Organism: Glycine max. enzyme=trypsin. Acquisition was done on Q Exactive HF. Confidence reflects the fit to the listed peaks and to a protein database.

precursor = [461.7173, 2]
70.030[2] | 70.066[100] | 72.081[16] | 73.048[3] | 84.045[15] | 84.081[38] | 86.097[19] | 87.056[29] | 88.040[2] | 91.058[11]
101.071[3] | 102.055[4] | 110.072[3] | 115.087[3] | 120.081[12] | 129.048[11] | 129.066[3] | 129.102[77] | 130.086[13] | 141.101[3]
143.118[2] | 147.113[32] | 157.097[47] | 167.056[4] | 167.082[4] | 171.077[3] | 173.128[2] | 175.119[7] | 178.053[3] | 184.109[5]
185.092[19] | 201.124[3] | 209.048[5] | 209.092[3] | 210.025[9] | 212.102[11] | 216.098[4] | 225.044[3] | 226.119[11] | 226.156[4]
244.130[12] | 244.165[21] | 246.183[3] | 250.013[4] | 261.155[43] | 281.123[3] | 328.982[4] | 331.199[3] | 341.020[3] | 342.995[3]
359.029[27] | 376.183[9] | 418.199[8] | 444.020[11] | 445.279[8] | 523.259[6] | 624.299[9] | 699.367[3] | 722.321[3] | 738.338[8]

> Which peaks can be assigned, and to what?
147.113,y(1)
261.155,y(2)
376.183,y(3)
624.299,y(5)
738.338,y(6)
418.199,y(7)++
185.092,b(2)
129.102,y(1)-H2O
130.086,y(1)-NH3
244.130,y(2)-NH3
167.082,b(2)-H2O
281.123,b(3)-H2O
157.097,a(2)
184.109,internal PN-CO
212.102,internal PN
216.098,internal NT
70.066,imm. P
84.081,imm. K-NH3
87.056,imm. N
88.040,imm. D
120.081,imm. F

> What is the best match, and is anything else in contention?
SPNTFDNK
Estimated confidence: high

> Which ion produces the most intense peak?
Ion imm. P is the peak at m/z 70.066: the immonium ion of proline.